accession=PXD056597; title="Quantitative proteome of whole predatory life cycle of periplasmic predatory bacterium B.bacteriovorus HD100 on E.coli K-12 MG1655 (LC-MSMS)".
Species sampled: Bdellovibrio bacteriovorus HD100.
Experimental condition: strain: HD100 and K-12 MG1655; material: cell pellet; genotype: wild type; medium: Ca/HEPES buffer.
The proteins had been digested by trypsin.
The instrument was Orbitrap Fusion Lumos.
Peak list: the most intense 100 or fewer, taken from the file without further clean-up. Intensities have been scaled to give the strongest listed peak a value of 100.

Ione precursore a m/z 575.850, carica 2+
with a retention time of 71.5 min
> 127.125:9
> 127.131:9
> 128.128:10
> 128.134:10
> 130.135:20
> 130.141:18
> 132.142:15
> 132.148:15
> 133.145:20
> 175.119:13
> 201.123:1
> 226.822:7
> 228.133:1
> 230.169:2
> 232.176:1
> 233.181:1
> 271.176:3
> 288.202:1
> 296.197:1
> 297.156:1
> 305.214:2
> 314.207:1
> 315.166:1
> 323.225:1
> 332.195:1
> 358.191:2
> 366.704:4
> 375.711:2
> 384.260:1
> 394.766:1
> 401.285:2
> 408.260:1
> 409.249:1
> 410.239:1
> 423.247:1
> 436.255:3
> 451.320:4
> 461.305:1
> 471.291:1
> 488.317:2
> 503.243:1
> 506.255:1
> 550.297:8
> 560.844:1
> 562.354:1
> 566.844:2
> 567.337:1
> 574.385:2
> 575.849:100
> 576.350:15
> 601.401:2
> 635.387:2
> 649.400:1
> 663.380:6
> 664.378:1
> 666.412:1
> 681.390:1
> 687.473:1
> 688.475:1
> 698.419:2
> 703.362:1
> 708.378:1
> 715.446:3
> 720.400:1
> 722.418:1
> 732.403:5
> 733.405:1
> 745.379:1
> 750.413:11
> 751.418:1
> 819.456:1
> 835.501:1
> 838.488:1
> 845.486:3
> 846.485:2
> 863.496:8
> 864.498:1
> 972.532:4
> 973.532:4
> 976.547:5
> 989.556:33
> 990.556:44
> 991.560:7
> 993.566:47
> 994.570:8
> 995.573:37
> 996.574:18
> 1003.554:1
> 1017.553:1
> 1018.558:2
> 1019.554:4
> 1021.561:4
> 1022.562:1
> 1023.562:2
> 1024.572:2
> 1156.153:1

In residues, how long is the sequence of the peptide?
Residues: 7.

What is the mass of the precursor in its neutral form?
(m/z − 1.00728) × 2 = 1149.685 Da.

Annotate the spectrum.
reporter (127.125) | reporter (127.131) | reporter (128.128) | reporter (128.134) | reporter (130.135) | reporter (130.141) | reporter (132.142) | reporter (132.148) | reporter (133.145) | y1 (175.119) | y2-NH3 (271.176) | y2 (288.202) | internal ISL-H2O (296.197) | internal NIS-H2O (297.156) | cleaved tag (305.214) | internal ISL (314.207) | internal NIS (315.166) | y3-NH3 (384.260) | y3 (401.285) | a1 (408.260) | b1 (436.255) | y4-NH3 (471.291) | y4 (488.317) | b2 (550.297) | p-H2O++ (566.844) | p-NH3++ (567.337) | p++ (575.849) | p++ isotope (576.350) | y5 (601.401) | a3 (635.387) | b3 (663.380) | b3 isotope (664.378) | y6-NH3 (698.419) | y6 (715.446) | a4 (722.418) | b4-H2O (732.403) | b4-H2O isotope (733.405) | b4 (750.413) | b4 isotope (751.418) | a5 (835.501) | b5-H2O (845.486) | b5-H2O isotope (846.485) | b5 (863.496) | b5 isotope (864.498)

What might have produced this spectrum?
(tmtpro)-MNISLLR
Probability correct: 0.99

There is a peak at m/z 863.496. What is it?
The m/z 863.496 peak is b5, meaning the first 5 residues (MNISL), charge 1+.